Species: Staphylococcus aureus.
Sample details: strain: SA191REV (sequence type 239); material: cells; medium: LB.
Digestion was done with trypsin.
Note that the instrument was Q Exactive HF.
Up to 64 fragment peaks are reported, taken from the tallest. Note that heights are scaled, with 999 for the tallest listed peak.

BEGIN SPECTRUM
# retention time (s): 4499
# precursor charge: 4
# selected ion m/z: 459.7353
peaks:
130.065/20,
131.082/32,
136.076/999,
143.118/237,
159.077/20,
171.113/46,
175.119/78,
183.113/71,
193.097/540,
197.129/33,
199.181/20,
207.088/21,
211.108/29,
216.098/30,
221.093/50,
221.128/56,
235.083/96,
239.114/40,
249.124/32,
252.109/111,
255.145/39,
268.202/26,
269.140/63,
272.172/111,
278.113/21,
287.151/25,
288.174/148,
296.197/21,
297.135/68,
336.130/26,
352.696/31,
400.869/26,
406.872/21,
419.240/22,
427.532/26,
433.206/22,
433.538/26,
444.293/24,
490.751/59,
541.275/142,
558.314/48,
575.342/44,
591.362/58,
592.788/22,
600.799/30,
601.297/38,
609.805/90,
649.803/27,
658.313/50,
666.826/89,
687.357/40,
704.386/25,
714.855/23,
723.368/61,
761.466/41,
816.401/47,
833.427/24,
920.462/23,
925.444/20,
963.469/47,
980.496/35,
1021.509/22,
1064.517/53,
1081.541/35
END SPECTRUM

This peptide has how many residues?
15 residues long.

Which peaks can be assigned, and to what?
175.119 [y_1] | 272.172 [y_2] | 575.342 [y_4] | 288.174 [y_4²⁺] | 704.386 [y_5] | 352.696 [y_5²⁺] | 833.427 [y_6] | 980.496 [y_7] | 490.751 [y_7²⁺] | 1081.541 [y_8] | 541.275 [y_8²⁺] | 609.805 [y_9²⁺] | 406.872 [y_9³⁺] | 666.826 [y_10²⁺] | 723.368 [y_11²⁺] | 221.093 [b_2] | 278.113 [b_3] | 255.145 [y_2-NH3] | 558.314 [y_4-NH3] | 687.357 [y_5-NH3] | 816.401 [y_6-NH3] | 963.469 [y_7-NH3] | 1064.517 [y_8-NH3] | 600.799 [y_9-H2O²⁺] | 658.313 [y_10-NH3²⁺] | 714.855 [y_11-NH3²⁺] | 601.297 [b_6-NH3] | 193.097 [a_2] | 143.118 [int. GI-CO] | 171.113 [int. GI] | 221.128 [int. TF-CO] | 239.114 [int. HT] | 249.124 [int. TF] | 252.109 [int. NH] | 136.076 [Y immonium]

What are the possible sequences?
GYGIINHTFEEFRPR 99%

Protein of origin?
Large ribosomal subunit assembly factor BipA (typA, A0A6A9GV69), residues 464 to 478; it is shared, with other genes numbering 3.

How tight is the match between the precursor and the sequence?
The theoretical m/z is 459.7351, which gives an error of +0.3 ppm.